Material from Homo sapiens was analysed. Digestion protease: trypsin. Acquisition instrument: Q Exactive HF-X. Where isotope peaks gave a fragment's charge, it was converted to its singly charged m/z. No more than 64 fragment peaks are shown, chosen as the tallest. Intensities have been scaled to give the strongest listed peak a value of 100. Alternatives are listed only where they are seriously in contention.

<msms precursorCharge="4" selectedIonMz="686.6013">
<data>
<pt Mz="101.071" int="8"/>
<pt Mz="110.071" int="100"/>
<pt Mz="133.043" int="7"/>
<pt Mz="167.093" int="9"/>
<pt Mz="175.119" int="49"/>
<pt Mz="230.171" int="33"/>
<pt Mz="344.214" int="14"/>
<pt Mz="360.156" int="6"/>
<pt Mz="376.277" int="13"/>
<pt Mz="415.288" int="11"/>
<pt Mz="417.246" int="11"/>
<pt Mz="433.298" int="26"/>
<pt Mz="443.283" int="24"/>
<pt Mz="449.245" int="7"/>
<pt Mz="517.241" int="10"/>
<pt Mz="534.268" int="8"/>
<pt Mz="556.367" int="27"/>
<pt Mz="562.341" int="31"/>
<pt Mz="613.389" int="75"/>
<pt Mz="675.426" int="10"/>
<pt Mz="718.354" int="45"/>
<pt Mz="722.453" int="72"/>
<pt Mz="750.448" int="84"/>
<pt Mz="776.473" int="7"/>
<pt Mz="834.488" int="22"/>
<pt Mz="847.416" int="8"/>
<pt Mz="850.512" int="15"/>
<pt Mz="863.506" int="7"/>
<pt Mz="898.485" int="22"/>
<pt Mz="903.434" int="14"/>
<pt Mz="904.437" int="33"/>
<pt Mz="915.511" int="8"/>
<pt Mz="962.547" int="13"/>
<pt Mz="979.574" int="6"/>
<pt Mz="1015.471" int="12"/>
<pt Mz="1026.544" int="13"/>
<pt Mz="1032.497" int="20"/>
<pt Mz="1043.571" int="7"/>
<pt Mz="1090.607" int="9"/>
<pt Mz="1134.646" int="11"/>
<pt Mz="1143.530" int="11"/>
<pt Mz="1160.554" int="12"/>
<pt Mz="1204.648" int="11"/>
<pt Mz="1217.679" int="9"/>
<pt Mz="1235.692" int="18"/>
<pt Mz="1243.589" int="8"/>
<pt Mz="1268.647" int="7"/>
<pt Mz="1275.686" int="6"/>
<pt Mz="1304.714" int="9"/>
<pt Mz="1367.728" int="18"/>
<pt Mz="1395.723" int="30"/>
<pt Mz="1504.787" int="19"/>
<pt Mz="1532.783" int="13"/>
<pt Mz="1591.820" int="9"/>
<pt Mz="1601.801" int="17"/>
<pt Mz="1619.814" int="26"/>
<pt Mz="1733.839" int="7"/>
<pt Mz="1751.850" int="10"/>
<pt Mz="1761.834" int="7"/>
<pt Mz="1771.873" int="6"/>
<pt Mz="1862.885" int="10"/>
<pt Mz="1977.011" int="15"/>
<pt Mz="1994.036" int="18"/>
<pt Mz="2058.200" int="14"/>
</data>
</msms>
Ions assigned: 376.277 y1 +K(+229.16), 433.298 y2 +G, 562.341 y3 +E, 675.426 y4 +I, 776.473 y5 +T, 863.506 y6 +S, 1134.646 b6, 1235.692 b7 +T, 1395.723 b8 +C(+57.02), 1532.783 b9 +H, 1619.814 b10 +S, 415.288 y2-H2O, 1217.679 b7-H2O, 1601.801 b10-H2O, 1761.834 b11-H2O, 1862.885 b12-H2O, 1367.728 a8, 1504.787 a9, 1591.820 a10, 110.071 imm H, 133.043 imm C(cam), 230.171 whole tag
First choice: (+229.16)-MK(+229.16)VEGMTC(+57.02)HSC(+57.02)TSTIEGK(+229.16) (confidence 99%)
Modifications: a TMT 6/10/11-plex tag on the N-terminus, a TMT 6/10/11-plex tag on K2, carbamidomethylation on C8, carbamidomethylation on C11 and a TMT 6/10/11-plex tag on K18; Chemical formula: C105[13C]12H198N27[15N]3O36S4; Error: -0.7 ppm; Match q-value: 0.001; Protein: Copper-transporting ATPase 1 (ATP7A, Q04656); Position in protein: 175-192; Measured neutral mass: 2742.376 Da